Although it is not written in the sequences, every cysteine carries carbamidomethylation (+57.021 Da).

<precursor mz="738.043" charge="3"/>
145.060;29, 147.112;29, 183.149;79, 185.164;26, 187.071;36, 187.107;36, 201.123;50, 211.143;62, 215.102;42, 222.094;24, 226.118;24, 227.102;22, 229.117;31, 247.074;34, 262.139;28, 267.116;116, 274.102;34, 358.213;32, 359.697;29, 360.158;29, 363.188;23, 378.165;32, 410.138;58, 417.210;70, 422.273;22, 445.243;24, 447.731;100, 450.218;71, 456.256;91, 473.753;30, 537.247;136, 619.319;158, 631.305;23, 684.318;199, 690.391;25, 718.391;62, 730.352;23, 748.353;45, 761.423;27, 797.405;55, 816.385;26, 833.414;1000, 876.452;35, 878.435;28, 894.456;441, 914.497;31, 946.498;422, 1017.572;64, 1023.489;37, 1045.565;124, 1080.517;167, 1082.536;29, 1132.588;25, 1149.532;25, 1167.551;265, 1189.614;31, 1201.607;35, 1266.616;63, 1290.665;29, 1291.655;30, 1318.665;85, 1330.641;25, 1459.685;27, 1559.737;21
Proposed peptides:
#1 REGIYVDIVSGEPLFSSTDK (confidence 99%)
Chemical formula: C98H154N24O34 | Share of listed intensity explained: 87% | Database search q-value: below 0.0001 | From protein: peptide-methionine (R)-S-oxide reductase (B9G79_11955, A0A1Z3N9U3) | Observed mass: 2211.107 Da | Stretches of unproven order: R1-I4
Labelled peaks: int SG at 145.060, y1 at 147.112, int PL-CO at 183.149, int EG at 187.071, int VS at 187.107, int DI-CO at 201.123, int PL at 211.143, int VD at 215.102, int EP at 227.102, int DI at 229.117, y2 at 262.139, int SGE at 274.102, int PLF at 358.213, b6++ at 359.697, y3 at 363.188, int YVD at 378.165, b7++ at 417.210, int PLFS at 445.243, y8++ at 447.731, y4 at 450.218, b4 at 456.256, b8++ at 473.753, y5 at 537.247, b5 at 619.319, y6 at 684.318, a6 at 690.391, b6 at 718.391, y7 at 797.405, b7-NH3 at 816.385, b7 at 833.414, y8-H2O at 876.452, y8 at 894.456, b8 at 946.498, a9 at 1017.572, y9 at 1023.489, b9 at 1045.565, y10 at 1080.517, b10 at 1132.588, y11-H2O at 1149.532, y11 at 1167.551, b11 at 1189.614, y12 at 1266.616, a12 at 1290.665, b12 at 1318.665
Likely interfering peptide: MYDMIVEEGTETYLDFKK, 3+, precursor 738.01. Ions: b3 at 410.138, y3 at 422.273, y7 at 914.497, y10 at 1201.607, y11 at 1330.641, y12 at 1459.685

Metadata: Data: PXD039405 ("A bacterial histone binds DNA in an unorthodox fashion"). Conditions of this sample: organism: Bdellovibrio bacteriovorus; material: cells; extract: whole cell extract; method: Q Exactive, HCD, 120 min gradient. Digestion of the proteins employed trypsin. Fragmentation mode: HCD.